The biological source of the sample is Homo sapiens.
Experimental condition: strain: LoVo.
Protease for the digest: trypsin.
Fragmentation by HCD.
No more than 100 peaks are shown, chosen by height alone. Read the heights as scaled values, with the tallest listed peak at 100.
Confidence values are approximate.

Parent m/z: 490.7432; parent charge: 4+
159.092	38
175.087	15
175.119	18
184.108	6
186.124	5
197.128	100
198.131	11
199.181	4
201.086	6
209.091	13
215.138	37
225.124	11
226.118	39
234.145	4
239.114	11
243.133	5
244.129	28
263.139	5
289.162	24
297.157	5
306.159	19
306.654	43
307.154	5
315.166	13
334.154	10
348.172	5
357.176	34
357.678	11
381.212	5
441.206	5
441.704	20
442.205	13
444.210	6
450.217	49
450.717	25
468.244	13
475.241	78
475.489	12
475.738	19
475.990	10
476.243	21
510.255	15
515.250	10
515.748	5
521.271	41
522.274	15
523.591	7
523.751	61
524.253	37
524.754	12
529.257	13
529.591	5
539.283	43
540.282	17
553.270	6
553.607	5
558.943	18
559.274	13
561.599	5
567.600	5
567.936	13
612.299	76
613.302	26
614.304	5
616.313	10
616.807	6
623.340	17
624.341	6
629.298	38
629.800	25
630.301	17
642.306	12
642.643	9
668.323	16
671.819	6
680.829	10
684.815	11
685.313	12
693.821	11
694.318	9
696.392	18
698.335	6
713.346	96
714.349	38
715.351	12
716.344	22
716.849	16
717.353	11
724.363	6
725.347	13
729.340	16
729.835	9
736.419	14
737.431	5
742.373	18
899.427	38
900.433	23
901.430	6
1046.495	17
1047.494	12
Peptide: (carb)-EIDKAEGKFWTHWNR - 98%
Molecular formula: C89H126N26O25; Backbone bonds with an ion: 11 of 14; Protein: Splicing factor 3A subunit 2 (SF3A2, Q15428); Protein positions: 187-201; Taxon: Homo sapiens; Neutral mass: 1958.944 Da; Order taken from the database: E1-I2, D3-K4, G7-K8
Marked peaks:
175.12 → y1
289.16 → y2
475.24 → y3
612.30 → y4
306.65 → y4(2+)
713.35 → y5
357.18 → y5(2+)
899.43 → y6
450.22 → y6(2+)
1046.50 → y7
523.75 → y7(2+)
616.31 → y9(2+)
680.83 → y10(2+)
716.34 → y11(2+)
558.94 → y13(3+)
529.26 → b4
729.34 → b6
348.17 → y5-18(2+)
441.70 → y6-17(2+)
671.82 → y10-18(2+)
186.12 → internal GK
201.09 → internal AE
239.11 → internal TH
244.13 → internal DK
306.16 → internal FW-28
315.17 → internal DKA
334.15 → internal FW
444.21 → internal DKAE
159.09 → imm. W
307.15 → y4(2+)+i
357.68 → y5(2+)+i
442.21 → y6-17(2+)+i
450.72 → y6(2+)+i
524.25 → y7(2+)+i
524.75 → y7(2+)+2i
559.27 → y13(3+)+i
613.30 → y4+i
614.30 → y4+2i
714.35 → y5+i
715.35 → y5+2i
716.85 → y11(2+)+i
717.35 → y11(2+)+2i
900.43 → y6+i
901.43 → y6+2i
1047.49 → y7+i